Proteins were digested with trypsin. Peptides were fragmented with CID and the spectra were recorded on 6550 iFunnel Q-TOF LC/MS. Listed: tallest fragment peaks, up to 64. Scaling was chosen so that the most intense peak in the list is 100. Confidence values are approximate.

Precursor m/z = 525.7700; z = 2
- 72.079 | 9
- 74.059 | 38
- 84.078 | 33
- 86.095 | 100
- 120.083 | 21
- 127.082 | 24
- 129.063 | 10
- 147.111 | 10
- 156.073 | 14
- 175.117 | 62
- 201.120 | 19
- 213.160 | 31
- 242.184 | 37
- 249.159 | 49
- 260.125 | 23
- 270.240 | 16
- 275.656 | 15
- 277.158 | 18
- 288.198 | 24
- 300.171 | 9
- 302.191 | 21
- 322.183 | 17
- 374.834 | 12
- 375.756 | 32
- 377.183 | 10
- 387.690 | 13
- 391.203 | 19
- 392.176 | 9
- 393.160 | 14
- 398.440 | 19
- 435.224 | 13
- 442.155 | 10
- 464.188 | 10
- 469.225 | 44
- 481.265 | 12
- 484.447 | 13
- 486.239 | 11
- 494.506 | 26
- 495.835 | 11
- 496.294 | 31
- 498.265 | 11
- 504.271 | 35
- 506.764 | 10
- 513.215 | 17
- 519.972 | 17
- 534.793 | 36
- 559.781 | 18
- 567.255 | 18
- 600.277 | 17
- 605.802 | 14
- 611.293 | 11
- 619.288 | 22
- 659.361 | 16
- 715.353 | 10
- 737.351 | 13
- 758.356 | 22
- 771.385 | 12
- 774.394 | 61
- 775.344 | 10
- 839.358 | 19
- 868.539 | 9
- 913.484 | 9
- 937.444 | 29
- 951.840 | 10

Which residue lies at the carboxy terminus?
Residue: arginine (R).

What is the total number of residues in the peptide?
Length: 8 residues.

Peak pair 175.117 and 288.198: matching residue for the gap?
The gap comes to 113.081. The residue that fits is leucine or isoleucine (L/I), residue mass 113.084.

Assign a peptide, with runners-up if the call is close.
{"LYDYAHIR": 0.99}

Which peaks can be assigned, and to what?
86.095 = L/I immonium; 175.117 = y1; 249.159 = a2; 277.158 = b2; 288.198 = y2; 322.183 = int AHI; 387.690 = y6 2+; 392.176 = b3; 442.155 = int YDY; 469.225 = y7 2+; 496.294 = y4; 659.361 = y5; 774.394 = y6; 937.444 = y7

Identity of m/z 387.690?
m/z 387.690: y6 2+, the last 6 residues (DYAHIR), charge 2+.

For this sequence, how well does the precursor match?
Expected m/z 525.7720; deviation -3.8 ppm.